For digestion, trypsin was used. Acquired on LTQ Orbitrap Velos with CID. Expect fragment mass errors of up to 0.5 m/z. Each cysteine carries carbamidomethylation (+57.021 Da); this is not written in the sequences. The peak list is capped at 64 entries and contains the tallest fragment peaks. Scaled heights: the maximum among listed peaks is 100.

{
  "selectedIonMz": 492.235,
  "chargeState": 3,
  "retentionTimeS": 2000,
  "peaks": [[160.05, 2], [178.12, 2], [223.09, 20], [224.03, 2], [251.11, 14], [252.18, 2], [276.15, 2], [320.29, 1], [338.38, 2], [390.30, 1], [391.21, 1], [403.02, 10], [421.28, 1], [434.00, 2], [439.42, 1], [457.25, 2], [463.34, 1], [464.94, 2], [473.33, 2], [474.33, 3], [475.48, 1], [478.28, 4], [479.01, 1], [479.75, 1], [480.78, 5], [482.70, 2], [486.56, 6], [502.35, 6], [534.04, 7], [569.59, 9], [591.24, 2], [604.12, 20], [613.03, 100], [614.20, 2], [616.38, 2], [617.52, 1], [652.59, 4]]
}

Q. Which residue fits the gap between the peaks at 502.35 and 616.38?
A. A gap of 114.03 fits asparagine (N), residue mass 114.04.

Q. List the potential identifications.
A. SYSAAEHLNPETR [very strong, 99%]

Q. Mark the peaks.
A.
a2 223.09
b2 251.11
y2 276.15
y11-H2O+++ 403.02
y7++ 434.00
b9-H2O++ 478.28
precursor-H2O+++ 486.56
y4 502.35
y9++ 534.04
y10++ 569.59
y11-H2O++ 604.12
y11++ 613.03
y5 616.38
y5 M+1 617.52

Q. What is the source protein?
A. Fibroblast growth factor 22 (GIV78, Q5GAD8), residues 107 to 119.

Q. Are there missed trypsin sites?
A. Missed cleavages: none.